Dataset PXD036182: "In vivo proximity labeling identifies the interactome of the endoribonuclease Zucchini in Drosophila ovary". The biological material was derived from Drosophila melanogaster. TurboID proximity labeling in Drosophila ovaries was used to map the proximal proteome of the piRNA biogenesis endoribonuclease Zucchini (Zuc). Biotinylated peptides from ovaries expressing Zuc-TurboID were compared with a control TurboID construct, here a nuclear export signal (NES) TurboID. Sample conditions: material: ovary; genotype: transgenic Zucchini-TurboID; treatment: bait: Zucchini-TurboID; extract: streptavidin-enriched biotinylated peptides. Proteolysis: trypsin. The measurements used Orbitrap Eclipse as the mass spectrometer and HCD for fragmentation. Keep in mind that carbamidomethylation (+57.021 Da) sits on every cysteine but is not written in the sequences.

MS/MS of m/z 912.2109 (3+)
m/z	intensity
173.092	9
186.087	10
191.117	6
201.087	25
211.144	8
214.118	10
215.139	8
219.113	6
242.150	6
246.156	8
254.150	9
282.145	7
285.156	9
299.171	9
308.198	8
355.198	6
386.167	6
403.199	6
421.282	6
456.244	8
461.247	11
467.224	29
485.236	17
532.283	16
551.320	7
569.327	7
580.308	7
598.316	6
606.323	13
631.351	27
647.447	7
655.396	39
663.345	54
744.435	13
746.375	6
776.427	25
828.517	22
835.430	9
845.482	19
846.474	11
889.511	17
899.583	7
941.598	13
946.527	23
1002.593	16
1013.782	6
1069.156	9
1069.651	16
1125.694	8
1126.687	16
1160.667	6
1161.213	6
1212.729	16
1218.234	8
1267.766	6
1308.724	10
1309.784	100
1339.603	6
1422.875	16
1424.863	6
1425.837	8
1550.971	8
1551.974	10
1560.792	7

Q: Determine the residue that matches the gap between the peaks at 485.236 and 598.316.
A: The separation is 113.080, consistent with leucine or isoleucine (L/I) at residue mass 113.084.

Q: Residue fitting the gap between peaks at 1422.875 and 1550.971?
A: Gap of 128.096 observed, consistent with residue mass 128.095 for lysine (K).

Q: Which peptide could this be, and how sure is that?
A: EAVNAITTALSIKLPPILLIGPFGTGK (secure, 99%)

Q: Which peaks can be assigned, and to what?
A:
| m/z | ion |
|---|---|
| 173.092 | a2 |
| 186.087 | internal NA |
| 201.087 | b2 |
| 211.144 | internal LP |
| 214.118 | internal VN |
| 215.139 | internal IT |
| 282.145 | b3-H2O |
| 285.156 | internal AVN |
| 299.171 | internal NAI |
| 308.198 | internal LPP |
| 403.199 | internal PFGT |
| 421.282 | internal LPPI |
| 467.224 | b5-H2O |
| 485.236 | b5 |
| 580.308 | b6-H2O |
| 598.316 | b6 |
| 606.323 | y6 |
| 647.447 | internal PPILLI |
| 655.396 | y13 2+ |
| 663.345 | y7 |
| 776.427 | y8 |
| 889.511 | y9 |
| 1002.593 | y10 |
| 1069.156 | y21 2+ |
| 1069.651 | y21 2+ isotope |
| 1125.694 | y22 2+ |
| 1161.213 | y23 2+ |
| 1212.729 | y12 |
| 1218.234 | y24 2+ |
| 1267.766 | y25 2+ |
| 1309.784 | y13 |
| 1422.875 | y14 |
| 1425.837 | b14 |
| 1550.971 | y15 |
| 1551.974 | y15 isotope |
Likely co-fragmented peptide: FAYNTGPLMGMATAFTLTTLVATNAR (3+), giving b2 219.113, y2 246.156, y4 461.247, y5 532.283, y6 631.351, y7 744.435, y8 845.482, y9 946.527, y11 1160.667